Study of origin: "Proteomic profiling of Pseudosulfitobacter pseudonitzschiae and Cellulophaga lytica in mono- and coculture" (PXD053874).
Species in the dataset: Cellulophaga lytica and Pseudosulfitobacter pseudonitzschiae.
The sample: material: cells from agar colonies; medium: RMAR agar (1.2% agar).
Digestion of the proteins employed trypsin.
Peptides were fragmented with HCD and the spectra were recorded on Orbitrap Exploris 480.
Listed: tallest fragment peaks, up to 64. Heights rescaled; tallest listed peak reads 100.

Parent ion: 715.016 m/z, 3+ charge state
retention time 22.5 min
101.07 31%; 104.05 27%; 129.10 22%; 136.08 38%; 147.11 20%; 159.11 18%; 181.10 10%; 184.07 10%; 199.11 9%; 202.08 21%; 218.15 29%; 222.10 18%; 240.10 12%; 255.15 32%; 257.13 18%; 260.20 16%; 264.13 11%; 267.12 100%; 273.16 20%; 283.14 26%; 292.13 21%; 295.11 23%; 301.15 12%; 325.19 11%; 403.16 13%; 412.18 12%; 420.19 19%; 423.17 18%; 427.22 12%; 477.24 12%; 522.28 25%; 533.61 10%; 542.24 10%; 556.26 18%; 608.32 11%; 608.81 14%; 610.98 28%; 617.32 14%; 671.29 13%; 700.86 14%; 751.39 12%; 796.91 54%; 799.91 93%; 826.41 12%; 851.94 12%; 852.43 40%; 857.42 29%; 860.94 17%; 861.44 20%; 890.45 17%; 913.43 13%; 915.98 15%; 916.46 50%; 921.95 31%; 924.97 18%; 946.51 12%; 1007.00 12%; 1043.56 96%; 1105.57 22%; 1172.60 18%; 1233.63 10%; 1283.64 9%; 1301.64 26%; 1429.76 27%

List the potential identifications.
MYQQYPVQSKEDEASVLK (very high, 99%)

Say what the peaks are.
[(147.11, "y1"), (260.20, "y2"), (890.45, "y8"), (1105.57, "y10"), (1233.63, "y11"), (617.32, "y11^2+"), (1429.76, "y13"), (796.91, "y14^2+"), (860.94, "y15^2+"), (924.97, "y16^2+"), (295.11, "b2"), (423.17, "b3"), (129.10, "y1-H2O"), (608.32, "y11-H2O^2+"), (608.81, "y11-NH3^2+"), (851.94, "y15-H2O^2+"), (852.43, "y15-NH3^2+"), (916.46, "y16-NH3^2+"), (267.12, "a2"), (325.19, "PVQ internal"), (420.19, "YQQ internal"), (101.07, "imm Q"), (104.05, "imm M"), (136.08, "imm Y"), (861.44, "y15^2+ M+1")]

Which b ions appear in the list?
b2 and b3.

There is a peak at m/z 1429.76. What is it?
Ion y13 is the peak at m/z 1429.76: the last 13 residues (PVQSKEDEASVLK), charge 1+.

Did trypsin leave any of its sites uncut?
Missed cleavages: 1; C-terminal to K10.